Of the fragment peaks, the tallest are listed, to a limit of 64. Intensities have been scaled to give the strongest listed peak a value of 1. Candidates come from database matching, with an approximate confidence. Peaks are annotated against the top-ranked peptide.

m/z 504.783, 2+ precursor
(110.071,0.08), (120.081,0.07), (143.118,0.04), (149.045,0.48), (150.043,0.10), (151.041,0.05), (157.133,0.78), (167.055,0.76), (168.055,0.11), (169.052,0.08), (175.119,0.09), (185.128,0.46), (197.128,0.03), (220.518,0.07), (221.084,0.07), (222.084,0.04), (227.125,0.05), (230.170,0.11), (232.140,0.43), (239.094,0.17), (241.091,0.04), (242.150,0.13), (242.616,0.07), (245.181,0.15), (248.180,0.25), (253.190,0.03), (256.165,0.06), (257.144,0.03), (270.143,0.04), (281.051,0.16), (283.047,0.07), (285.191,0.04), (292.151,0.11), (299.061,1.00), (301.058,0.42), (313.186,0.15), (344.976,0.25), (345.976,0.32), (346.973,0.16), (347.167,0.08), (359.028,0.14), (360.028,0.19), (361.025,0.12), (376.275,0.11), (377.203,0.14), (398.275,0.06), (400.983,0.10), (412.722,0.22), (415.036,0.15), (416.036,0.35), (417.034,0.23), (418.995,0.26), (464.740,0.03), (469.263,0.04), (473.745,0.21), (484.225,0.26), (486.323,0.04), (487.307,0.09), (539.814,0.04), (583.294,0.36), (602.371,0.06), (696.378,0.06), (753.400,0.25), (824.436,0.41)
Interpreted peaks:
- 175.119: y1 +R
- 232.140: y2 +G
- 347.167: y3 +D
- 484.225: y4 +H
- 583.294: y5 +V
- 292.151: y5^2
- 696.378: y6 +I
- 753.400: y7 +G
- 377.203: y7^2
- 824.436: y8 +A
- 412.722: y8^2
- 469.263: y9^2 +L
- 185.128: b2 +AL
- 256.165: b3 +A
- 313.186: b4 +G
- 157.133: a2
- 285.191: a4
- 242.150: int. LAG
- 110.071: imm(H)
Peptide call: ALAGIVHDGR
Estimated confidence: 0.99
Chemical formula: C43H73N15O13; Theoretical neutral mass: 1007.5512 Da; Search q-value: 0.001; Precursor neutral mass: 1007.551 Da

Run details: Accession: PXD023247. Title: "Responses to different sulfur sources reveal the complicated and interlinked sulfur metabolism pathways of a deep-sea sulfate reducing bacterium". This one is from Oceanidesulfovibrio marinus. Experimental condition: run type: fraction series; strain: CS1; material: cells. The digestion used trypsin. Instrument: Q Exactive Plus; fragmentation: HCD.